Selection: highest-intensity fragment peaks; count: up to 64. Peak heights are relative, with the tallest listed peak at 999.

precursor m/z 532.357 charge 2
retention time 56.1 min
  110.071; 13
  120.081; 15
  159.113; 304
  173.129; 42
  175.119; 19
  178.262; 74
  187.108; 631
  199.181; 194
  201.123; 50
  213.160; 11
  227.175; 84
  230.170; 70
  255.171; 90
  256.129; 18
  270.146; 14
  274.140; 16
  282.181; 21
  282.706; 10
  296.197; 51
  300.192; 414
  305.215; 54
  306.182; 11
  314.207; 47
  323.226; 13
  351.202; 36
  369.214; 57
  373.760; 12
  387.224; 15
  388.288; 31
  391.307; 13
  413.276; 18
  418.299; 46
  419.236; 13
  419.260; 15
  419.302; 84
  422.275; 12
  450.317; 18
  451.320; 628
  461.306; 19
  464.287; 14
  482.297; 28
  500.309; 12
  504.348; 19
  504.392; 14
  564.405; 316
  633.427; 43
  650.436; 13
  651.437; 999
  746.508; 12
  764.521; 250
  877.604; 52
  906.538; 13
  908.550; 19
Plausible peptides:
1. SVLISLK[TMTpro]	uncertain, 50%
2. SVIISIK[TMTpro]	uncertain, 50%
Peak identities (top candidate):
y3: 651.437
b2: 187.108
y1: 451.320
b3: 300.192
y2: 564.405
a2: 159.113
y4: 764.521
internal-LI-CO: 199.181
internal-LI: 227.175
whole tag: 305.215
y5: 877.604
internal-LIS-H2O: 296.197
internal-IS: 201.123
internal-LIS: 314.207
y3-H2O: 633.427
internal-IS-CO: 173.129
b5-H2O: 482.297
b3-H2O: 282.181
b4: 413.276
y4-H2O: 746.508
y4-H2O 2+: 373.760
b5: 500.309
internal-VL: 213.160

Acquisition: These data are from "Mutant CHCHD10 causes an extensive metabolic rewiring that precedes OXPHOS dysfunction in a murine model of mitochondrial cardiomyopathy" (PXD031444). Material from Mus musculus was analysed. The sample: material: heart. Peptides were produced with trypsin as the protease. MS/MS on Orbitrap Fusion Lumos, fragmentation by HCD.